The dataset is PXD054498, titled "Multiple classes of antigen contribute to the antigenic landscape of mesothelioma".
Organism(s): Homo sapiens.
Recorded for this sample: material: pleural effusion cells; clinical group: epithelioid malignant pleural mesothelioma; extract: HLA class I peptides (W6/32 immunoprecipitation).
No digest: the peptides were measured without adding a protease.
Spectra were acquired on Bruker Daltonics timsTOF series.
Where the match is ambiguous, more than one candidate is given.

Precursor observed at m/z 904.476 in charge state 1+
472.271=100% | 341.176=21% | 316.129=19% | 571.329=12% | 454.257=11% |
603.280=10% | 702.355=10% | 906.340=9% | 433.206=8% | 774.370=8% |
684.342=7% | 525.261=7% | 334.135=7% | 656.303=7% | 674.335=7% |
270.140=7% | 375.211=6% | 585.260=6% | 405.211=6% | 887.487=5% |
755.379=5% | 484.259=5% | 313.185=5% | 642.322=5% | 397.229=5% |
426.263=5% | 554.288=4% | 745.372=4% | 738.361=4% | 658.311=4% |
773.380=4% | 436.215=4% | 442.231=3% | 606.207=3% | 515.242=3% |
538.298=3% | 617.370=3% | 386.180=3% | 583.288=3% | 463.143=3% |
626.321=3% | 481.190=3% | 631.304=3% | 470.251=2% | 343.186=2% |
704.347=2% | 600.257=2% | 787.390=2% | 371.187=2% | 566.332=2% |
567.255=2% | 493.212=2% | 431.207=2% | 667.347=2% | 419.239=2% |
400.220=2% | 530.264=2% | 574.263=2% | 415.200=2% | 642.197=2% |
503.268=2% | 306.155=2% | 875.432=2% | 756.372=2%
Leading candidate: TTMVPTAAL
Probability correct: 99%
Competing matches: nothing close
Share of listed intensity explained: 55%; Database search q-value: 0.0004; Protein's organism: Homo sapiens; Order not shown by the fragments: T1-M3
Assigned peaks:
PTA internal: 270.140
a3: 306.155
b3: 334.135
PTAA internal: 341.176
y4: 375.211
a4: 405.211
b4-H2O: 415.200
b4: 433.206
y5-H2O: 454.257
y5: 472.271
b5: 530.264
y6: 571.329
b6: 631.304
b7-H2O: 684.342
b7: 702.355
a8: 745.372
b8-H2O: 755.379
b8-H2O isotope: 756.372
b8: 773.380
parent-NH3: 887.487